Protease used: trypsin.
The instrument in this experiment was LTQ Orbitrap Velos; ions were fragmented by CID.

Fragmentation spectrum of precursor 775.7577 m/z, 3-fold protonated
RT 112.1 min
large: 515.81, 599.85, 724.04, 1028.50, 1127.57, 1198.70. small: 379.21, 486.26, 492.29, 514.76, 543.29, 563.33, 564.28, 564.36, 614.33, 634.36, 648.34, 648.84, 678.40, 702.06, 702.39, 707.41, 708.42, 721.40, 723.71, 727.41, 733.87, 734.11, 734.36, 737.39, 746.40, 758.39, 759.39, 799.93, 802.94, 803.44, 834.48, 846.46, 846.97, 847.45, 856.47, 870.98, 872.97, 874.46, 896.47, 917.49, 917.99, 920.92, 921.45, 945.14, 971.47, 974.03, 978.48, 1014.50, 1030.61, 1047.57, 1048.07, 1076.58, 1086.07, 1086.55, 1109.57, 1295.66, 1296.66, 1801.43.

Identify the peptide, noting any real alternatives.
WTALAAIDEGVPAPVISAALFGR
Estimated confidence: 0.99

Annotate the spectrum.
{"y3": 379.21, "y4": 492.29, "y10²⁺": 515.81, "b5": 543.29, "y5": 563.33, "y12²⁺": 599.85, "b6": 614.33, "y6": 634.36, "y7": 721.40, "b7": 727.41, "y16²⁺": 799.93, "y8": 834.48, "y17²⁺": 856.47, "b10": 1028.50, "y10": 1030.61, "b11-H2O": 1109.57, "b11": 1127.57, "y12": 1198.70, "b13": 1295.66, "b13+i": 1296.66}

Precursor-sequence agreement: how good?
Computed m/z 775.7582, giving -0.7 ppm error.

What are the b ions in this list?
b5, b6, b7, b10, b11 and b13.